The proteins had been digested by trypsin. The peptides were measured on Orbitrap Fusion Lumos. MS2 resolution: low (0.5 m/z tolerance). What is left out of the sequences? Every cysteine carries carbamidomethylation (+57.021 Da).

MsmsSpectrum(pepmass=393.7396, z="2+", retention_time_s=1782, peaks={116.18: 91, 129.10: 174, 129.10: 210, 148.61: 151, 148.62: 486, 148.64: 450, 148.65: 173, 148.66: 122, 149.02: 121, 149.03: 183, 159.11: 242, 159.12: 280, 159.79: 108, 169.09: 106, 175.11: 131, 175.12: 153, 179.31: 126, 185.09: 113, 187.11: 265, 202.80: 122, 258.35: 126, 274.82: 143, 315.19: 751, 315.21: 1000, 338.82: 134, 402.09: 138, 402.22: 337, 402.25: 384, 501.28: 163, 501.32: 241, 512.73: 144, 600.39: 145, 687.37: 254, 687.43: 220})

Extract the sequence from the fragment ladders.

With a charge of 2+, the precursor at m/z 393.7396 amounts to 785.465 Da as a neutral molecule.

The y series is read from the C-terminus and starts from water plus a proton (19.018):
y? 315.21: +296.19 = a gap (residues unknown)
y? 402.25: +87.04 = S
y? 501.32: +99.07 = V
y? 600.39: +99.07 = V
y? 687.37: +86.98 = S
Intact peptide (MH+) less the final y ion: 99.10 = V

These steps get as far as VSVVS[gap 296.19], leaving the gaps open.

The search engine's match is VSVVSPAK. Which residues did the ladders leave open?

296.19 Da is PAK, whose residues add up to 296.185.
Peptide mass: 785.465 Da (calculated).

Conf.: secure, 99%
Labelled peaks:
- y1-H2O+, 129.10
- a2+, 159.12
- b2-H2O+, 169.09
- b2+, 187.11
- y3+, 315.21
- y4+, 402.25
- y5+, 501.32
- y6+, 600.39
- y7+, 687.37